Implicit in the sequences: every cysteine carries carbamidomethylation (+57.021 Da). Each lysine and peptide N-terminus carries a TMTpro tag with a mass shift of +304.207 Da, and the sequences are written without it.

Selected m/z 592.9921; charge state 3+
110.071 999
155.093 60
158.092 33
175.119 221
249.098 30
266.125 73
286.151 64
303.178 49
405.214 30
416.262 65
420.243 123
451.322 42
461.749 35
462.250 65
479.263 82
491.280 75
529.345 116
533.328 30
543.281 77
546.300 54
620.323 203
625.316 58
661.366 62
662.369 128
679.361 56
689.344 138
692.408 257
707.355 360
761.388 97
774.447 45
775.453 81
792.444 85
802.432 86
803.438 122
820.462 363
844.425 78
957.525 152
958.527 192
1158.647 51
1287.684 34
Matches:
#1 DAESIHQYLLQR - almost certain
Mods: only the fixed ones; Calculated mass: 1775.9491 Da; Mass error: +3.0 ppm; Share of listed intensity explained: 75%; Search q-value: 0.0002; Species: Homo sapiens; Observed mass: 1775.954 Da; Residues the ladder does not order: none
Matched peaks: 110.071 -> H immonium, 820.462 -> y6, 707.355 -> b4, 692.408 -> y5, 175.119 -> y1, 620.323 -> b3, 957.525 -> y7, 689.344 -> b4-H2O, 420.243 -> b1, 803.438 -> y6-NH3, 529.345 -> y4, 802.432 -> b5-H2O, 479.263 -> y7 2+, 543.281 -> b7 2+, 491.280 -> b2, 266.125 -> internal HQ, 416.262 -> y3, 286.151 -> y2-NH3, 679.361 -> y11 2+, 303.178 -> y2, 158.092 -> y1-NH3, 405.214 -> internal QYL

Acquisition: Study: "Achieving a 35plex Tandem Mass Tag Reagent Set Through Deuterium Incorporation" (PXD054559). The sample was obtained from Homo sapiens. Cell lysis in 8 M urea/EPPS, reduction (TCEP), alkylation (iodoacetamide), chloroform-methanol precipitation, Lys-C/trypsin digestion, TMTpro/TMTproD labelling with bridge channel, pooling, Sep-Pak desalting; Orbitrap Exploris 480 / Eclipse LC-MS/MS. Experimental condition: material: cells. Cleavage enzyme: trypsin. Fragmentation mode: HCD.